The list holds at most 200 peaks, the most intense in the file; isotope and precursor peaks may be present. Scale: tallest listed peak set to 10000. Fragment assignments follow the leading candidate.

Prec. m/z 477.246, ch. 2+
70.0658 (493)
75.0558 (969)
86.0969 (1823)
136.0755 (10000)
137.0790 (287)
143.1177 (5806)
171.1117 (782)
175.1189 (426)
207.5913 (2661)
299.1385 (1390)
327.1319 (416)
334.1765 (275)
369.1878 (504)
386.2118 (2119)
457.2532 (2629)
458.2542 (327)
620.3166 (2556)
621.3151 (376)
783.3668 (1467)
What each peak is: [(70.0658, "immonium P"), (86.0969, "immonium L/I"), (136.0755, "immonium Y"), (137.0790, "immonium Y M+1"), (143.1177, "a2"), (171.1117, "b2"), (175.1189, "y1"), (299.1385, "int YY-28"), (327.1319, "int YY"), (334.1765, "b3"), (369.1878, "y3-17"), (386.2118, "y3"), (457.2532, "y4"), (458.2542, "y4 M+1"), (620.3166, "y5"), (621.3151, "y5 M+1"), (783.3668, "y6")]
What it could be:
- GIYYAPNR (0.99)
Chemical formula: C44H64N12O12
Theoretical neutral mass: 952.4767 Da
Share of listed intensity explained: 90%
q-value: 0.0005
Protein: Neprilysin (A0A646QID6)
Observed mass: 952.477 Da

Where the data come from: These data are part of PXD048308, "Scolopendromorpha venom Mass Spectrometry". Conditions of this sample: organism: Hemiscolopendra marginata; material: whole venom; extract: tryptic digest with spiked E. coli protein standards. The proteins had been digested by trypsin. Source instrument: Q Exactive HF.